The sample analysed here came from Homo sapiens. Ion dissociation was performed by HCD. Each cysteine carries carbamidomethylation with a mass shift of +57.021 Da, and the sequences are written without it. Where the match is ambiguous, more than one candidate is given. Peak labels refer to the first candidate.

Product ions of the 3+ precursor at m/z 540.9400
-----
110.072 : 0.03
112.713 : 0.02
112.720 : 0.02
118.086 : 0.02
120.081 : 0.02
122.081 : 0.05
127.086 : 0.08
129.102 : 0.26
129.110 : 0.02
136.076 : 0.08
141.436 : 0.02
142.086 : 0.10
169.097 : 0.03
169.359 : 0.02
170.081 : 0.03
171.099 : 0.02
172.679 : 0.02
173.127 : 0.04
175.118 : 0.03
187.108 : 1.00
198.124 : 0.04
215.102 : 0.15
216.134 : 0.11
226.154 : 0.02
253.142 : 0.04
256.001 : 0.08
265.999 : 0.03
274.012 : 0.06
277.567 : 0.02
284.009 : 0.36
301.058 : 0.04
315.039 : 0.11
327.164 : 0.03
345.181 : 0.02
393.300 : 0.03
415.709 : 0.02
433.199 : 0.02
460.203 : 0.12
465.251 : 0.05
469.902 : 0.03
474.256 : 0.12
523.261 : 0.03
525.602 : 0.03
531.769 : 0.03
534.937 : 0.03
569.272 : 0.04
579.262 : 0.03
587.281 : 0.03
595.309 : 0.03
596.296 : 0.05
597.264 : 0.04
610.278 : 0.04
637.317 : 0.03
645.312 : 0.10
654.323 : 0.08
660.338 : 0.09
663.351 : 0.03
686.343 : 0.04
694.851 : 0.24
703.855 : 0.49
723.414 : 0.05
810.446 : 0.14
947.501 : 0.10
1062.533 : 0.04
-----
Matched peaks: imm(H) at 110.07, y1 at 118.09, imm(F) at 120.08, a2 at 187.11, int SK-H2O at 198.12, b2 at 215.10, int SK at 216.13, int SKED at 460.20, y8-H2O++ at 465.25, y8++ at 474.26, y9-NH3++ at 523.26, y9++ at 531.77, parent-H2O+++ at 534.94, y10-H2O++ at 587.28, y10++ at 596.30, y11++ at 660.34, y12-H2O++ at 694.85, y12++ at 703.86, y6 at 723.41, y7 at 810.45, y8 at 947.50, y9 at 1062.53
Shortlist: {"DVSKEDHSKRSSFV": "90%"}
Elemental formula: C68H109N21O25
Bond coverage: 8 of 13
Protein: Caspase-3 (CASP3, P42574)
Location: 102-115
Protein's organism: Homo sapiens